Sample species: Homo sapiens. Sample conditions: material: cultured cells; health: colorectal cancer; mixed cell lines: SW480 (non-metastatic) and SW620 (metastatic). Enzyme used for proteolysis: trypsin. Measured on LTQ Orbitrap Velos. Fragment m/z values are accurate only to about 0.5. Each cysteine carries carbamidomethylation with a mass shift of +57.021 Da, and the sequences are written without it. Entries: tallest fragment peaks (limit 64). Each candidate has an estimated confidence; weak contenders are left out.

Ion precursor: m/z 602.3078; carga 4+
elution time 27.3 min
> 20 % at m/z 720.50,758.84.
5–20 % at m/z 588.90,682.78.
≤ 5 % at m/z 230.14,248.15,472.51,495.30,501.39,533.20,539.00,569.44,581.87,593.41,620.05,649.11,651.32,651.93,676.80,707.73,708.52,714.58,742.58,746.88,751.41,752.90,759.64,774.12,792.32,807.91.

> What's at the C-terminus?
Asparagine (N).

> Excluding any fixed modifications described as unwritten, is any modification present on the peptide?
None.

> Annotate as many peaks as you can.
y2: 248.15
b11^2: 651.32
b13^2: 751.41
b14^2: 807.91
b18^3: 682.78
b19^3: 720.50
b20^3: 758.84

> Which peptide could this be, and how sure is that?
KKPSSEERETEISLKDSTLDN
Certainty: 0.99